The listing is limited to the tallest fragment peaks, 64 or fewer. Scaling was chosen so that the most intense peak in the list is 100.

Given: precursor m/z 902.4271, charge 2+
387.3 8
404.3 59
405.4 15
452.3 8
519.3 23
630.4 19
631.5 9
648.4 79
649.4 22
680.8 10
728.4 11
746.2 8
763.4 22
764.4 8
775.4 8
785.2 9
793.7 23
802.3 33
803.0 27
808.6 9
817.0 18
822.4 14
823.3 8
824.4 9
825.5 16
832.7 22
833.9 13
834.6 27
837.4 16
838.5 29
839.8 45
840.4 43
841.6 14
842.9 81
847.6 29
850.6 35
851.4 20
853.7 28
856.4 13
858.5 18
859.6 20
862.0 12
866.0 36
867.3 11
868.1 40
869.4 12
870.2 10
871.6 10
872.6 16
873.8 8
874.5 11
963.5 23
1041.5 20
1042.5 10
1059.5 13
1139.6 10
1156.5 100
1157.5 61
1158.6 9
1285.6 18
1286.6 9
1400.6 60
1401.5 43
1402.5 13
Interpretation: AENEQLRAEDEDKTR
Posterior probability: 99%
Next best: nothing close
Modifications: none | Chemical formula: C71H118N24O31 | Theoretical neutral mass: 1802.8395 Da | Precursor error: +0.1 ppm | Share of listed intensity explained: 45% | Cleavages seen: 6 of 14 | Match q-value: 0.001
Fragment assignments: 404.3 y3; 519.3 y4; 648.4 y5; 763.4 y6; 963.5 y8; 802.3 y13++; 1041.5 b9; 1156.5 b10; 1285.6 b11; 1400.6 b12; 387.3 y3-NH3; 630.4 y5-H2O; 824.4 b7-NH3; 1139.6 b10-NH3; 405.4 y3 13C; 631.5 y5-H2O 13C; 649.4 y5 13C; 764.4 y6 13C; 1042.5 b9 13C; 1157.5 b10 13C; 1286.6 b11 13C; 1401.5 b12 13C

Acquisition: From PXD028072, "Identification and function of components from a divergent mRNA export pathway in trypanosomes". The sample was sourced from Trypanosoma cruzi Dm28c. The proteins underwent trypsin digestion. Instrument = LTQ Orbitrap XL ETD. The fragment scans are low resolution (about ±0.5 m/z).